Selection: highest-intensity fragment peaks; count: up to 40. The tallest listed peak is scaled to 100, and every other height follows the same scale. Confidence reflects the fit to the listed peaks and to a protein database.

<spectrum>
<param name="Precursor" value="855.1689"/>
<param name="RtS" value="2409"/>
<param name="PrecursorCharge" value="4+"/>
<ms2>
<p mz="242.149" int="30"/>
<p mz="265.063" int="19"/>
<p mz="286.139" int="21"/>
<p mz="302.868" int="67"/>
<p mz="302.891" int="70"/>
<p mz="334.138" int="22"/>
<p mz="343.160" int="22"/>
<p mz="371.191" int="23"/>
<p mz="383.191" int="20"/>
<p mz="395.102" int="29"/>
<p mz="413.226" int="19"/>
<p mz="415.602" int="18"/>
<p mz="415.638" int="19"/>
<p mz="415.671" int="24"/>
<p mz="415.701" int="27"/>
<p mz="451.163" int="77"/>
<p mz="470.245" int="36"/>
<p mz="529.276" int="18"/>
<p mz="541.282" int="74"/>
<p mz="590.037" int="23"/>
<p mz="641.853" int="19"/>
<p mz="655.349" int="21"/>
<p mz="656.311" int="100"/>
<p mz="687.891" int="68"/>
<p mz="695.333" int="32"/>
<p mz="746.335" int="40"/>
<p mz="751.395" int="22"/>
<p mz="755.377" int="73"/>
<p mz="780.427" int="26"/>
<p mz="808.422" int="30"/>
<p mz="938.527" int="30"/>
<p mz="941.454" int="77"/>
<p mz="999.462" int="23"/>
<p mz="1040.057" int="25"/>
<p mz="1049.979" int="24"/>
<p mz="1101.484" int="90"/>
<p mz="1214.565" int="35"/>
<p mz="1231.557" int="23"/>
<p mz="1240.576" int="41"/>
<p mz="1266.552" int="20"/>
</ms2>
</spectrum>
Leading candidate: ILAQDNLGLPN[Deamidated]GLTFDAFSSQLC[Carbamidomethyl]WVDAGTHR
Chance of being right: 60%
Also possible: ILAQDNLGLPNGLTFDAFSSQ[Deamidated]LC[Carbamidomethyl]WVDAGTHR (20%)
The site of the modification is ambiguous.
Measured neutral mass: 3416.646 Da
Fragment annotation under the best match:
242.149 → internal-QL
286.139 → internal-N[Deamidated]GL
334.138 → internal-FDA
343.160 → internal-DNL
383.191 → internal-GLPN[Deamidated]
413.226 → y(3)+
470.245 → y(4)+
541.282 → y(5)+
656.311 → y(6)+
751.395 → b(7)-NH3+
755.377 → y(7)+
808.422 → b(8)-NH3+
938.527 → b(9)+
941.454 → y(8)+
1101.484 → y(9)+
1214.565 → y(10)+
1231.557 → y(22)-H2O++
1240.576 → y(22)++

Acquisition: Sample: Mus musculus. Conditions of this sample: genotype: wild type; treatment: anti-MCCA antibody pull-down. Digestion was done with trypsin. Fragmentation was carried out by HCD, with Q Exactive as the instrument.